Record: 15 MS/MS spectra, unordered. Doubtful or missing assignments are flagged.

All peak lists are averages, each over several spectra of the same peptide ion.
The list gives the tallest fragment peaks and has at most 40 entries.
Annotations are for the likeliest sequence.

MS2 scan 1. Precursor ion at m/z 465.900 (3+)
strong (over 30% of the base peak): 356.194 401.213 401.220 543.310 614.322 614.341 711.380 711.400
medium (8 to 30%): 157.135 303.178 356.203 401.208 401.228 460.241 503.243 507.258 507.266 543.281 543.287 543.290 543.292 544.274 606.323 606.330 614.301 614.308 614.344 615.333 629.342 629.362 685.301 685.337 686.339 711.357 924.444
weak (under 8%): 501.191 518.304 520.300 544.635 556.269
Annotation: y3 +PER (401.213); y5 +AA (543.287); y6 +A (614.322); y7 +P (711.380); y7²⁺ (356.194); b6 (556.269); b7 +E (685.301); b10 +PAA (924.444); a2 (157.135); y6 M+1 (615.333)
Leading candidate: LADAGQEPAAAPER (highly likely, 90%)
PTMs: none
Residues whose order the peaks leave open: L1-Q6, P12-R14

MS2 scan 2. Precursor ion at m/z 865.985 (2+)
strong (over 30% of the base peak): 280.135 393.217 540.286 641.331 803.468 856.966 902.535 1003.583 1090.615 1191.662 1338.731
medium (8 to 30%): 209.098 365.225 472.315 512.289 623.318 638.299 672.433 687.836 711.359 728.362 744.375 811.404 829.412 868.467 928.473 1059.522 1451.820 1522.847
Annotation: y4 (472.315); y6 +SL (672.433); y7 +M (803.468); y8 +V (902.535); y9 +T (1003.583); y10 +S (1090.615); y11 +T (1191.662); y12 +F (1338.731); y13 +L (1451.820); y14 +A (1522.847); b2 +HA (209.098); b3 +A (280.135); b4 +L (393.217); b5 +F (540.286); b6 +T (641.331); b7 +S (728.362); b8 +T (829.412); b9 +V (928.473); b10 +M (1059.522); b6-H2O (623.318); b8-H2O (811.404); a4 (365.225); a5 (512.289); parent-H2O²⁺ (856.966)
Leading candidate: HAALFTSTVMSLLLAR (almost certain, 99%)
PTMs: none
Species: Zea mays
Residues whose order the peaks leave open: H1-A2, S11-L12, L13-R16

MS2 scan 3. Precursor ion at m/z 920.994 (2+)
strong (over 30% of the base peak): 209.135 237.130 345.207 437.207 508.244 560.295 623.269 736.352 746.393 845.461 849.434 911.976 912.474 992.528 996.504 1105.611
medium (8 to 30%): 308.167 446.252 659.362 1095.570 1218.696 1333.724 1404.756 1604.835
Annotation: y3 +PTK (345.207); y4 +T (446.252); y5 +N (560.295); y6 +V (659.362); y7 +S (746.393); y8 +V (845.461); y9 +F (992.528); y10 +I (1105.611); y11 +I (1218.696); y12 +D (1333.724); y13 +A (1404.756); y15 +AE (1604.835); b2 +HV (237.130); b3 +A (308.167); b4 +E (437.207); b5 +A (508.244); b6 +D (623.269); b7 +I (736.352); b8 +I (849.434); b9 +F (996.504); b10 +V (1095.570); a2 (209.135); parent-H2O²⁺ (911.976); parent-NH3²⁺ (912.474)
Leading candidate: HVAEADIIFVSVNTPTK (almost certain, 99%)
PTMs: none
Residues whose order the peaks leave open: H1-V2, P15-K17

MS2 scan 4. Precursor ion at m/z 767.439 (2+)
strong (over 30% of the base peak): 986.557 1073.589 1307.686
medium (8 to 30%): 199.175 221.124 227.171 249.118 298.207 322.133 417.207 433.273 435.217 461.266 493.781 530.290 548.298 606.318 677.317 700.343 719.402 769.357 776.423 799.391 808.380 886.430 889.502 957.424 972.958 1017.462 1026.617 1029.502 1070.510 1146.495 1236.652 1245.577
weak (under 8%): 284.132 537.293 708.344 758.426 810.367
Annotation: y6 (606.318); y7 +L (719.402); y8 +G (776.423); y9 +L (889.502); y10 +P (986.557); y10²⁺ (493.781); y11 +S (1073.589); y11²⁺ (537.293); y12 +Y (1236.652); y13 +A (1307.686); b2 +II (227.171); b3 +A (298.207); b4 +Y (461.266); b5 +S (548.298); b7 +PL (758.426); b5-H2O (530.290); a2 (199.175); a4 (433.273); int. AYS (322.133); int. IAYS (435.217)
Leading candidate: IIAYSPLGLGMLTGK (almost certain, 99%)
PTMs: none
Residues whose order the peaks leave open: G10-K15

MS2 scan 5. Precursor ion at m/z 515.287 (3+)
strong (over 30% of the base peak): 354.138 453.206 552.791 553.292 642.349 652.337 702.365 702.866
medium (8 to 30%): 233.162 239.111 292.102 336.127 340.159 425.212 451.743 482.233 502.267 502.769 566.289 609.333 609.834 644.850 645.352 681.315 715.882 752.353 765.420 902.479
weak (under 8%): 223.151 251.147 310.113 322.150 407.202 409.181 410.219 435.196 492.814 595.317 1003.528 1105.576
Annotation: y12²⁺ (642.349); y13²⁺ +F (715.882); a2 (233.162)
Leading candidate: LFGLDDLGRLPEAK (about even, 60%)

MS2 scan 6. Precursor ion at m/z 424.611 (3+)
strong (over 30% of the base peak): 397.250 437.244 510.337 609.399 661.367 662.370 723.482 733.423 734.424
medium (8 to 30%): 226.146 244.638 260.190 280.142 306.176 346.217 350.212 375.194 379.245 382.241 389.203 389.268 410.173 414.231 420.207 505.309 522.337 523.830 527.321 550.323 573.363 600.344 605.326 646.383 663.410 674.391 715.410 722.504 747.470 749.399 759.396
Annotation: y2 +LK (260.190); y3 +H (397.250); y4 +I (510.337); y5 +V (609.399); y9²⁺ (523.830); b4 (437.244); b5 +I (550.323); b6 +L (663.410); y3-H2O (379.245); b3-NH3 (306.176); b6-NH3 (646.383); a5 (522.337); int. VIH (350.212)
Leading candidate: KPPNILVIHLK (almost certain, 99%)
PTMs: none
Residues whose order the peaks leave open: K1-P2, P3-N4, L10-K11

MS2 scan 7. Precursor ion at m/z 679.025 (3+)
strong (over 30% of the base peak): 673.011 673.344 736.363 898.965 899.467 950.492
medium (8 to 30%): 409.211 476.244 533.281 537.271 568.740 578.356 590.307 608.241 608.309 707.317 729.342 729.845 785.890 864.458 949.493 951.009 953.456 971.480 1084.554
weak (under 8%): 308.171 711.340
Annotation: y3 +AYR (409.211); y4 +Q (537.271); y5 +A (608.309); y6 +Q (736.363); y7 +K (864.458); y8²⁺ +S (476.244); y10²⁺ +DL (590.307); y12²⁺ +YD (729.342); y13²⁺ +I (785.890); y15²⁺ +LI (898.965); y16²⁺ +T (949.493); b5 (578.356); b8 +YDD (971.480); b9 +L (1084.554); b8-H2O (953.456); parent-H2O³⁺ (673.011); parent-NH3³⁺ (673.344); y12²⁺ M+1 (729.845); y15²⁺ M+1 (899.467)
Leading candidate: HTLIIYDDLSKQAQAYR (almost certain, 99%)
PTMs: none
Species: Zea mays
Residues whose order the peaks leave open: Y6-D7, A15-R17

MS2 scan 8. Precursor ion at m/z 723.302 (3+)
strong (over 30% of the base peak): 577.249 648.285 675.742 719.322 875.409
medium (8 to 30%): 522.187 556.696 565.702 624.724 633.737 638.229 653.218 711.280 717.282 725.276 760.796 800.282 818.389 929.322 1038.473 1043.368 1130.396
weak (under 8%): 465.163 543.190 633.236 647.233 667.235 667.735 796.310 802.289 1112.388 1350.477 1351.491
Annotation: y5 (577.249); y6 +A (648.285); y7 +A (719.322); y8 +V (818.389); y9 +G (875.409); y10 +Y (1038.473); b5 (653.218); b6 +F (800.282); b7 +E (929.322); b7²⁺ (465.163); b8 +N (1043.368); b9 +S (1130.396); b9²⁺ (565.702); b10²⁺ +Y (647.233); b11 +G (1350.477); b11²⁺ (675.742); b12²⁺ +V (725.276); b13²⁺ +A (760.796); b14²⁺ +A (796.310); b9-H2O (1112.388); b9-H2O²⁺ (556.696); b10-H2O²⁺ (638.229); b11-NH3²⁺ (667.235); parent-H2O³⁺ (717.282); int. MFEN (522.187); b11-NH3²⁺ M+1 (667.735); b11 M+1 (1351.491)
Leading candidate: HHSC[+57.0215]MFENSYGVAATDEGR (almost certain, 99%)
PTMs: carbamidomethylation on C4
Residues whose order the peaks leave open: H1-M5, T15-R19

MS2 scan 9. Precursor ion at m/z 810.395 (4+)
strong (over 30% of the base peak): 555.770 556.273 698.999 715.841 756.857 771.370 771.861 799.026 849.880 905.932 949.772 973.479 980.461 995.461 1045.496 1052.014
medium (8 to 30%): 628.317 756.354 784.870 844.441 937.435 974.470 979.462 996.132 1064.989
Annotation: y8 (844.441); y9 +E (973.479); y10²⁺ +H (555.770); y13²⁺ +YTH (756.354); y14²⁺ +G (784.870); y16²⁺ +LE (905.932); y17²⁺ +F (979.462); y18³⁺ +H (698.999); b11 (1045.496); b15²⁺ (771.370); b20²⁺ (1064.989); b22³⁺ +HE (799.026); y13²⁺ M+1 (756.857); b15²⁺ M+1 (771.861); y9 M+1 (974.470)
Leading candidate: GVVHAC[+57.0215]HAGGVVHFLEGYTHHEVGAIDVDR (highly likely, 90%)
PTMs: carbamidomethylation on C6
Residues whose order the peaks leave open: G1-V11, Y18-H20, V23-R30

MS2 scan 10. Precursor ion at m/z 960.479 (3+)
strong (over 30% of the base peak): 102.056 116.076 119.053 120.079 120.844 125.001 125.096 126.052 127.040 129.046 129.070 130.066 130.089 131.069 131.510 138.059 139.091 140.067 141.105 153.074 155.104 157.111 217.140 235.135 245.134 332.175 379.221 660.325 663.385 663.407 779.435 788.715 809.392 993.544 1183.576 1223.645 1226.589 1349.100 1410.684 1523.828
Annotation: y3 +GFR (379.221); y6 +VGK (663.385); y9 +SKD (993.544); y11 +TE (1223.645); y1-H2O (157.111); immonium E (102.056); immonium F (120.079)
Leading candidate: LAPFSPDQEDASVLWTESKDVGKGFR (about even, 60%)

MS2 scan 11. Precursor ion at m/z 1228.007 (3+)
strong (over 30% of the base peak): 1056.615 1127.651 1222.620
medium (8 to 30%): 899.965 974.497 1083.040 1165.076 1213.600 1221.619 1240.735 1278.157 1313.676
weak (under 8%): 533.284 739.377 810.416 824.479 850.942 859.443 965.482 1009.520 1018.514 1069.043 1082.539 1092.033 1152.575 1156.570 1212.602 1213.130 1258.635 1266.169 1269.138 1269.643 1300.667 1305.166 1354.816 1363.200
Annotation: y5 (533.284); y10 (1056.615); y11 +A (1127.651); y12 +L (1240.735); y15²⁺ +FFL (824.479); b10 (1156.570); b15²⁺ (859.443); b17²⁺ +VM (974.497); b20²⁺ +SFF (1165.076); b21²⁺ +L (1221.619); b22²⁺ +L (1278.157); b23²⁺ +A (1313.676); b16-H2O²⁺ (899.965); b17-H2O²⁺ (965.482); b19-H2O²⁺ (1082.539); b19-NH3²⁺ (1083.040); b21-H2O²⁺ (1212.602); b22-NH3²⁺ (1269.643); b23-NH3²⁺ (1305.166)
Leading candidate: KEESLDNINLFSIITVMSFFLLAPVTLLTEGVK (highly likely, 90%)
PTMs: none
Residues whose order the peaks leave open: K1-L10, F11-T15, V16-M17, P24-L28, T29-K33

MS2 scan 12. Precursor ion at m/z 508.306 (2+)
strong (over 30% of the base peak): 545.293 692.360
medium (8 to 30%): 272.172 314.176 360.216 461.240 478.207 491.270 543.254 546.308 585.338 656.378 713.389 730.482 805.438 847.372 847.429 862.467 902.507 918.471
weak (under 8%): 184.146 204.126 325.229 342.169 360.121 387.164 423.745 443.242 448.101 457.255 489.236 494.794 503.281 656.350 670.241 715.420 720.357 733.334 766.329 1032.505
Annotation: y5 (585.338); y6 +A (656.378); y8 +FV (902.507); b3 +IFV (360.216); b5 +AN (545.293); b7 +PA (713.389); y8-NH3²⁺ (443.242)
Leading candidate: IFVANPAKR (almost certain, 99%)
PTMs: none
Residues whose order the peaks leave open: F2-V3, P6-A7, K8-R9

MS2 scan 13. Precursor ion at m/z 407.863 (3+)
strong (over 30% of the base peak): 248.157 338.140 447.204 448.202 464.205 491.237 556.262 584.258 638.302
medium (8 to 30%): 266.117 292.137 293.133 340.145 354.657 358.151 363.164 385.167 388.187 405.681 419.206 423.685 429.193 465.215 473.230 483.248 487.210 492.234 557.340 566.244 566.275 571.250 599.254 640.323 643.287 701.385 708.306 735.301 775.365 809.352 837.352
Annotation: y2 +TK (248.157); y5 +GGE (491.237); y6 +F (638.302); y7 +H (775.365); y7²⁺ (388.187); b4 (447.204); b5 +H (584.258); y5-H2O (473.230); y9-H2O²⁺ (465.215); b3-H2O (358.151); b4-H2O (429.193); b5-H2O (566.244); a4 (419.206); a5 (556.262); b4 M+1 (448.202); y5 M+1 (492.234)
Leading candidate: HHTAHFGGETK (highly likely, 85%)
PTMs: none
Residues whose order the peaks leave open: H1-A4, G7-E9, T10-K11

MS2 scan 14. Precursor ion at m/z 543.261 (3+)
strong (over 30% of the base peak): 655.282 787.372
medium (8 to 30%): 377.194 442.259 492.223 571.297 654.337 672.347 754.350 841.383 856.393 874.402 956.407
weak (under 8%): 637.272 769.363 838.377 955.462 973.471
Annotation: y3 +TEK (377.194); y4 +D (492.223); y5 +Y (655.282); y6 +V (754.350); y7 +S (841.383); y8 +D (956.407); b4 (442.259); b5 +E (571.297); b6 +T (672.347); b7 +D (787.372); b8 +S (874.402); b9 +V (973.471); y5-H2O (637.272); b6-H2O (654.337); b7-H2O (769.363); b8-H2O (856.393); b9-H2O (955.462)
Leading candidate: KELAETDSVYDTEK (almost certain, 99%)
PTMs: none
Residues whose order the peaks leave open: K1-A4, T12-K14

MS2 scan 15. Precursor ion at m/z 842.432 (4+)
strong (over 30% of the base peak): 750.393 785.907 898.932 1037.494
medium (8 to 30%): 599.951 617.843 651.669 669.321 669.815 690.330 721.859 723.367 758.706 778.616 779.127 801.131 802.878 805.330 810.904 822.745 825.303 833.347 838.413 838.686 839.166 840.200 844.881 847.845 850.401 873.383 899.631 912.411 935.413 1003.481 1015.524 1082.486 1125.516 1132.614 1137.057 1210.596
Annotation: y13²⁺ (669.321); y17²⁺ (850.401); y18²⁺ +P (898.932); y33³⁺ (1037.494); b16²⁺ (750.393); b17²⁺ +A (785.907); b22²⁺ (1015.524); b7-NH3 (723.367); y13²⁺ M+1 (669.815)
Leading candidate: KKPEDAAAAAAAPAVHAPPPPAPHAEVDVSSPDGK (about even, 60%)

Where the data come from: Material from Zea mays was analysed. Fragmentation: CID.